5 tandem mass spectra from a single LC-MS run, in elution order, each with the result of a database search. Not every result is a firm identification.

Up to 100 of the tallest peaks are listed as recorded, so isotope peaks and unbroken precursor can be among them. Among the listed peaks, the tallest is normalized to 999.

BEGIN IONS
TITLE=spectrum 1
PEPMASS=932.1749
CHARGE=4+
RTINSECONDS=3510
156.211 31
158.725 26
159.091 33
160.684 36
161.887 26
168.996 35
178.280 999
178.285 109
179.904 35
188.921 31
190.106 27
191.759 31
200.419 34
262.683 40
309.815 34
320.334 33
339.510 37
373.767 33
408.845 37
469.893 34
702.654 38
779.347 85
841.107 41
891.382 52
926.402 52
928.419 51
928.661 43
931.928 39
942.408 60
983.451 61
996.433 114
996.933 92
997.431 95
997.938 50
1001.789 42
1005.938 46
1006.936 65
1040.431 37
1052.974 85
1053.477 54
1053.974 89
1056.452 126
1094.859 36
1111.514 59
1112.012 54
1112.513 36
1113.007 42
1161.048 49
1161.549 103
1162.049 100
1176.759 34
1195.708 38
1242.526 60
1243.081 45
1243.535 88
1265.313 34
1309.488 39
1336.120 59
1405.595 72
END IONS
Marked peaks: 779.347 [y(6)], 942.408 [y(7) +Y], 1056.452 [y(8) +N], 1242.526 [y(9) +W], 1405.595 [y(10) +Y], 926.402 [b(17)²⁺], 1111.514 [b(21)²⁺], 1161.048 [b(22)²⁺ +V], 983.451 [b(8)-H2O], 996.433 [b(19)-H2O²⁺], 1052.974 [b(20)-H2O²⁺], 159.091 [imm. W], 996.933 [b(19)-H2O²⁺ iso1], 997.431 [b(19)-H2O²⁺ iso2], 997.938 [b(19)-H2O²⁺ iso3], 1053.477 [b(20)-H2O²⁺ iso1], 1053.974 [b(20)-H2O²⁺ iso2], 1112.012 [b(21)²⁺ iso1], 1112.513 [b(21)²⁺ iso2], 1113.007 [b(21)²⁺ iso3], 1161.549 [b(22)²⁺ iso1], 1162.049 [b(22)²⁺ iso2], 1243.535 [y(9) iso1]
ID: MYFLTAHHC[+71.0371]GMGTASTAASIVVYWNYQNSTC[+71.0371]R, probability 60%

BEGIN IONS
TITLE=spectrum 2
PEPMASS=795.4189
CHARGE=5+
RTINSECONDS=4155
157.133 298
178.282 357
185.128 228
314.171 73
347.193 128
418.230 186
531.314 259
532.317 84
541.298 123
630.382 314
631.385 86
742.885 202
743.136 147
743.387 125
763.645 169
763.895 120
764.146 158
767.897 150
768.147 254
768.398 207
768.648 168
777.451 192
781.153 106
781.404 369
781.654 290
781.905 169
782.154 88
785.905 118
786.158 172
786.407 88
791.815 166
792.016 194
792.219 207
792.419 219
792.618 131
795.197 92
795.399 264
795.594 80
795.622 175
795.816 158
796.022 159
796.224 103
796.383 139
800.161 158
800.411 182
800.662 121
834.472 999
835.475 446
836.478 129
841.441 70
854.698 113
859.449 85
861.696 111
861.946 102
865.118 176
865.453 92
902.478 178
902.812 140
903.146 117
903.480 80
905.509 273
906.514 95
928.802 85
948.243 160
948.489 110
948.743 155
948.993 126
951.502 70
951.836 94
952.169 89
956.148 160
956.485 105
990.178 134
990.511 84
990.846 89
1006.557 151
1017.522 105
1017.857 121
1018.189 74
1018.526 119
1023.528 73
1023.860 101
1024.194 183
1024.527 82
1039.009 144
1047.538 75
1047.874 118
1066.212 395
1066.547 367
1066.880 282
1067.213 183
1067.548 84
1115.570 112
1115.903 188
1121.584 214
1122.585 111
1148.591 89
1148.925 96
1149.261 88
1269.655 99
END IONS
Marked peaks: 347.193 [y(3) +AEK], 418.230 [y(4) +A], 531.314 [y(5) +L], 630.382 [y(6) +V], 777.451 [y(7) +F], 834.472 [y(8) +G], 905.509 [y(9) +A], 1006.557 [y(10) +T], 1121.584 [y(11) +D], 185.128 [b(2) +AI], 314.171 [b(3) +E], 541.298 [b(5) +QV], 902.478 [b(24)³⁺], 951.502 [b(25)³⁺ +F], 1023.528 [b(27)³⁺ +DT], 1066.212 [b(29)³⁺ +AG], 1148.591 [y(21)-H2O²⁺], 157.133 [a(2)], 791.815 [p-H2O⁵⁺], 792.016 [p-NH3⁵⁺], 532.317 [y(5) iso1], 631.385 [y(6) iso1], 792.219 [p-NH3⁵⁺ iso1], 792.419 [p-NH3⁵⁺ iso2], 792.618 [p-NH3⁵⁺ iso3], 835.475 [y(8) iso1], 836.478 [y(8) iso2], 902.812 [b(24)³⁺ iso1], 903.146 [b(24)³⁺ iso2], 903.480 [b(24)³⁺ iso3], 906.514 [y(9) iso1], 951.836 [b(25)³⁺ iso1], 952.169 [b(25)³⁺ iso2], 1023.860 [b(27)³⁺ iso1], 1024.194 [b(27)³⁺ iso2], 1024.527 [b(27)³⁺ iso3], 1066.547 [b(29)³⁺ iso1], 1066.880 [b(29)³⁺ iso2], 1067.213 [b(29)³⁺ iso3], 1122.585 [y(11) iso1]
ID: AIEQVLQSEHIQLLGVHC[+71.0371]HIGSQIFDTAGFVLAAEK, probability 90%

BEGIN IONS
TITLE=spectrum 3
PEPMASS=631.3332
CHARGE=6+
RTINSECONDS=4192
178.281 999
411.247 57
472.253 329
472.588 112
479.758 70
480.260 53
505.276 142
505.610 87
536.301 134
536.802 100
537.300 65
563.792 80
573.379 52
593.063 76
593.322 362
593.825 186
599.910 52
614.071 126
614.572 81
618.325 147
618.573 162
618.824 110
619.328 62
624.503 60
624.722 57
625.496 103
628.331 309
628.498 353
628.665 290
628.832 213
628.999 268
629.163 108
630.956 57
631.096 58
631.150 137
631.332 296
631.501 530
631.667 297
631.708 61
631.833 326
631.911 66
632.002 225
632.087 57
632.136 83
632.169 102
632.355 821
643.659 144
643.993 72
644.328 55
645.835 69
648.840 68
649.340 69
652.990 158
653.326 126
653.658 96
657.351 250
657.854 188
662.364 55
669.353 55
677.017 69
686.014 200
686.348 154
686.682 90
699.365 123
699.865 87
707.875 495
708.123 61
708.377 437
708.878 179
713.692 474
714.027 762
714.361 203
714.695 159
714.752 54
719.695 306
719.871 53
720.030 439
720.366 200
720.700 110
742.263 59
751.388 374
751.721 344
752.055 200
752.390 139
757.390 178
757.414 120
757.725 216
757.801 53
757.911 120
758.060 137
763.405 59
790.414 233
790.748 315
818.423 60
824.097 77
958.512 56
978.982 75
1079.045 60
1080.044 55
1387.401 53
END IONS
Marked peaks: 411.247 [y(3) +HVR], 958.512 [y(8)], 479.758 [y(8)²⁺], 536.301 [y(9)²⁺ +L], 593.322 [y(10)²⁺ +N], 657.351 [y(11)²⁺ +Q], 707.875 [y(12)²⁺ +T], 472.253 [y(12)³⁺], 757.414 [y(13)²⁺ +V], 505.276 [y(13)³⁺], 978.982 [b(17)²⁺], 652.990 [b(17)³⁺], 686.014 [b(18)³⁺ +V], 1079.045 [b(19)²⁺ +T], 719.695 [b(19)³⁺], 757.390 [b(20)³⁺ +L], 790.414 [b(21)³⁺ +V], 824.097 [b(22)³⁺ +T], 648.840 [y(11)-NH3²⁺], 699.365 [y(12)-NH3²⁺], 628.331 [p-H2O⁶⁺], 628.498 [p-NH3⁶⁺], 631.332 [p⁶⁺], 472.588 [y(12)³⁺ iso1], 480.260 [y(8)²⁺ iso1], 505.610 [y(13)³⁺ iso1], 536.802 [y(9)²⁺ iso1], 537.300 [y(9)²⁺ iso2], 593.825 [y(10)²⁺ iso1], 628.665 [p-NH3⁶⁺ iso1], 628.832 [p-NH3⁶⁺ iso2], 628.999 [p-NH3⁶⁺ iso3], 631.501 [p⁶⁺ iso1], 631.667 [p⁶⁺ iso2], 631.833 [p⁶⁺ iso3], 649.340 [y(11)-NH3²⁺ iso1], 653.326 [b(17)³⁺ iso1], 653.658 [b(17)³⁺ iso2], 657.854 [y(11)²⁺ iso1], 686.348 [b(18)³⁺ iso1], 686.682 [b(18)³⁺ iso2], 699.865 [y(12)-NH3²⁺ iso1], 708.377 [y(12)²⁺ iso1], 708.878 [y(12)²⁺ iso2], 720.030 [b(19)³⁺ iso1], 720.366 [b(19)³⁺ iso2], 720.700 [b(19)³⁺ iso3], 757.725 [b(20)³⁺ iso1], 757.911 [y(13)²⁺ iso1], 758.060 [b(20)³⁺ iso2], 790.748 [b(21)³⁺ iso1]
ID: DRVYFSEVSPRPHDTGLVTLVTQNLSEFALHVR, probability 90%
Modifications: none

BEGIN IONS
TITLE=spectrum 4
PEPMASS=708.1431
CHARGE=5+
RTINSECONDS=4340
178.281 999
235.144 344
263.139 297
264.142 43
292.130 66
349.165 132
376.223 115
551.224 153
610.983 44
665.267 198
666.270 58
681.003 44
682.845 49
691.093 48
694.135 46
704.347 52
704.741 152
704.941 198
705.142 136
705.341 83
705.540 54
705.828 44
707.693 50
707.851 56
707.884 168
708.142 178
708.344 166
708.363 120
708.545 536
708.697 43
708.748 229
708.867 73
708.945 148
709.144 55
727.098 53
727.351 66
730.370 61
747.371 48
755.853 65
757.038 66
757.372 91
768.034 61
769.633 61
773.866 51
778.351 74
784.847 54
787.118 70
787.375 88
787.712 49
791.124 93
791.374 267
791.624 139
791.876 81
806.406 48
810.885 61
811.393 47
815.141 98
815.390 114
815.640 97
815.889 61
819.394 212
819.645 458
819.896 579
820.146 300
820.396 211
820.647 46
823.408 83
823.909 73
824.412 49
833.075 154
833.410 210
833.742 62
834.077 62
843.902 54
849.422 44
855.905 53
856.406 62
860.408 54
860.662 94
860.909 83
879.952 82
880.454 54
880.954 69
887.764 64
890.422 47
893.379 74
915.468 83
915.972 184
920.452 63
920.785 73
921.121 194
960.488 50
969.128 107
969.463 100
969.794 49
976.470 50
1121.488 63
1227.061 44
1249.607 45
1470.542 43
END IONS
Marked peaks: 349.165 [y(2) +C[+71.0371]R], 551.224 [y(4) +SD], 665.267 [y(5) +N], 778.351 [y(6) +L], 893.379 [y(7) +D], 1121.488 [y(9) +DL], 890.422 [y(15)²⁺], 263.139 [b(2) +VY], 376.223 [b(3) +L], 730.370 [b(7)], 920.452 [b(25)³⁺], 235.144 [a(2)], 704.741 [p-NH3⁵⁺], 708.142 [p⁵⁺], 264.142 [b(2) iso1], 666.270 [y(5) iso1], 704.941 [p-NH3⁵⁺ iso1], 705.142 [p-NH3⁵⁺ iso2], 705.341 [p-NH3⁵⁺ iso3], 708.344 [p⁵⁺ iso1], 708.545 [p⁵⁺ iso2], 708.748 [p⁵⁺ iso3], 920.785 [b(25)³⁺ iso1], 921.121 [b(25)³⁺ iso2]
ID: VYLAADPDREGEAIAWHLAHSLDLDLNSDC[+71.0371]R, probability 90%

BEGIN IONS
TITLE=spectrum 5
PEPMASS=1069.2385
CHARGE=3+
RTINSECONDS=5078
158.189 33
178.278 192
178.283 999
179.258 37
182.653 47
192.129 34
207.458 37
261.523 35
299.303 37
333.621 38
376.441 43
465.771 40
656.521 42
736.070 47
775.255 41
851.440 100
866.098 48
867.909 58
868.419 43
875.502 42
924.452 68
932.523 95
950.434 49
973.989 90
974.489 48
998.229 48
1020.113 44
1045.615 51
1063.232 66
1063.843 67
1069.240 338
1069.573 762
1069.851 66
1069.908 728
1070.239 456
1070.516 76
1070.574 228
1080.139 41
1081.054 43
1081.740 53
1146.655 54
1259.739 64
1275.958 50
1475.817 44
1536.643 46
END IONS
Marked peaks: 875.502 [y(8)], 932.523 [y(9) +G], 1045.615 [y(10) +L], 1146.655 [y(11) +T], 1259.739 [y(12) +L], 867.909 [b(16)²⁺], 924.452 [b(17)²⁺ +L], 973.989 [b(18)²⁺ +V], 1081.054 [b(20)²⁺ +LT], 1063.232 [p-H2O³⁺], 1069.240 [p³⁺], 974.489 [b(18)²⁺ iso1], 1069.573 [p³⁺ iso1], 1069.908 [p³⁺ iso2], 1070.239 [p³⁺ iso3]
ID: EAIDTLKGEGPEDLHELVLTLGSQMVVLAK, probability 60%

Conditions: The sample comes from Bacillus subtilis subsp. subtilis str. 168. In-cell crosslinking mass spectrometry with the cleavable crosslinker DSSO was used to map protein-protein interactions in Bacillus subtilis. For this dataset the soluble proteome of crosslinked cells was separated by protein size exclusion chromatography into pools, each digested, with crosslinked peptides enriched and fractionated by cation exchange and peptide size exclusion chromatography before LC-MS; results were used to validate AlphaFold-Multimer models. Experimental condition: strain: 168; material: cells, soluble proteome; treatment: in-cell crosslinking with DSSO; extract: crosslinked peptides enriched by cation exchange and size exclusion chromatography. The proteins were cleaved with trypsin. What were the spectra measured on? Orbitrap Fusion Lumos.